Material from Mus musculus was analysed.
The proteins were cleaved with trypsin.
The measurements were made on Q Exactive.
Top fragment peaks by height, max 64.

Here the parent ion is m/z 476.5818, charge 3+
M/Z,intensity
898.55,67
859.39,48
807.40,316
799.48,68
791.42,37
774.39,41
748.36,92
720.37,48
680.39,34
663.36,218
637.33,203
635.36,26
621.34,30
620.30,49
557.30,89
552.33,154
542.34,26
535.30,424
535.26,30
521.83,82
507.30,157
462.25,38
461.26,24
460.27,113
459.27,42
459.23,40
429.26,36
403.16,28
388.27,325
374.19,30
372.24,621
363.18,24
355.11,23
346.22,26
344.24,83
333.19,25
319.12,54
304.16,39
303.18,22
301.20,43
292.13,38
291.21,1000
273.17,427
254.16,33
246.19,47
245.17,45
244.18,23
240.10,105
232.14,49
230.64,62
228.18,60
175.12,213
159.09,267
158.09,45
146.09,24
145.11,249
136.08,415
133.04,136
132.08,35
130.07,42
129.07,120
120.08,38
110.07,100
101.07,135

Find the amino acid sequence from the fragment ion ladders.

Precursor (3+) at m/z 476.5818: neutral mass 1426.724 Da.

b ladder, starting at 1.007 for a proton, read from the N-terminus:
b1 273.17: +272.16 = Q with the terminal +144.10
b2 372.24: +99.07 = V
b3 535.30: +163.06 = Y
b4 663.36: +128.06 = Q
b5 791.42: +128.06 = Q
Remainder from the last b ion to MH+ minus water: 618.30 = an unassigned stretch

Sequence with mass gaps: (itraq4)-QVYQQ[618.30].

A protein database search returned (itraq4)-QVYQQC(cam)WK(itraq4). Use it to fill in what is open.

The gap of 618.30 is C(cam)WK(itraq4), calculated 618.307.
Its calculated mass is 1426.727 Da, and the precursor gives 1426.724.

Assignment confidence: 98%
Peak annotations: 291.21 is y1 | 372.24 is b2 | 273.17 is b1 | 535.30 is b3 | 136.08 is imm. Y | 159.09 is imm. W | 145.11 is whole tag | 663.36 is b4 | 637.33 is y3 | 507.30 is a3 | 133.04 is imm. C(cam) | 101.07 is imm. Q | 460.27 is y2-NH3 | 748.36 is y4-NH3 | 344.24 is a2 | 230.64 is y2-NH3++ | 620.30 is y3-NH3 | 245.17 is a1 | 774.39 is b5-NH3 | 292.13 is int YQ | 791.42 is b5 | 635.36 is a4